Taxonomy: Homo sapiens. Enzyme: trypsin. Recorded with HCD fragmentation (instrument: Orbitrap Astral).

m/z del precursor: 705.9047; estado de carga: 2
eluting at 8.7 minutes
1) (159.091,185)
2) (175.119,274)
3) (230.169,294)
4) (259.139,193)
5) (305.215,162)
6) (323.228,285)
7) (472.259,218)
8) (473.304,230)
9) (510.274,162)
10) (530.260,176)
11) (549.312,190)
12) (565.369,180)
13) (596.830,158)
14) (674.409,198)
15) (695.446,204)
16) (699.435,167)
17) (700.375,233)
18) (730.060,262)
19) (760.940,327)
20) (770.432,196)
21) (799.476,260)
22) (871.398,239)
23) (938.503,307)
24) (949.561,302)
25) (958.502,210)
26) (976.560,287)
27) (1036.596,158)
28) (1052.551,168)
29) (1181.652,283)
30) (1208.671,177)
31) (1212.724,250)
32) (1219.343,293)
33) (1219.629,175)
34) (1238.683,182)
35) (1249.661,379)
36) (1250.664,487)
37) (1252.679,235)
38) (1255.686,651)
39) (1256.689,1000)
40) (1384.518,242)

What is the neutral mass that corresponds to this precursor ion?
(m/z − 1.00728) × 2 = 1409.795 Da.

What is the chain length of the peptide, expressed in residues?
The peptide has 9 residues.

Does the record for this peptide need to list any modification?
Yes, as follows: a TMTpro tag on the N-terminus.

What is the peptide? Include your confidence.
1. (tmtpro)-PAYTLVWTR, probability 0.98

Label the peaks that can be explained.
y1 = 175.119, y5 = 674.409, y7 = 938.503, b2 = 473.304, b6 = 949.561, y2-NH3 = 259.139, immonium W = 159.091, intact tag = 305.215

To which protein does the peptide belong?
Basement membrane-specific heparan sulfate proteoglycan core protein (HSPG2, P98160), residues 1800 to 1808.

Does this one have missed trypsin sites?
Zero missed sites.